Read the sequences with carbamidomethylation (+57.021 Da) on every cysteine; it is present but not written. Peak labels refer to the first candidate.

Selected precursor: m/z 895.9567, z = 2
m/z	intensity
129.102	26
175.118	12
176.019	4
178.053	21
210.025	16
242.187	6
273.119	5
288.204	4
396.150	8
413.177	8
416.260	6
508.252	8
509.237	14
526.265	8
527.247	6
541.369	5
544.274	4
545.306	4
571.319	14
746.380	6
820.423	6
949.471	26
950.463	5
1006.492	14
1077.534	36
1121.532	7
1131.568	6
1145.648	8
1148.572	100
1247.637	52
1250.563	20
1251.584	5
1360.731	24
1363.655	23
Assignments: 175.118 -> y1 +R, 288.204 -> y2 +L, 416.260 -> y3 +Q, 545.306 -> y4 +E, 820.423 -> y6 +QF, 949.471 -> y7 +E, 1077.534 -> y8 +Q, 1148.572 -> y9 +A, 1247.637 -> y10 +V, 1360.731 -> y11 +L, 273.119 -> b3 +TGN, 544.274 -> b6 +GTL, 413.177 -> b5-H2O, 526.265 -> b6-H2O, 527.247 -> b6-NH3
Best hit: TGNGTLVAQEQFEQLR, 0.99
Chemical formula: C76H123N23O27
Calculated monoisotopic mass: 1789.8959 Da
Explained intensity: 58%
Backbone bonds with an ion: 11 of 15
Protein: Amino-acid acetyltransferase (argA, P22567)
Position in protein: 274-289
Protein's organism: Pseudomonas aeruginosa
Neutral mass: 1789.899 Da

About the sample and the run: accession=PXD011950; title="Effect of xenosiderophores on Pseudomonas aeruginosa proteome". Source organism: Pseudomonas aeruginosa PAO1. The digest was prepared with trypsin. The experiment used Q Exactive as its mass spectrometer.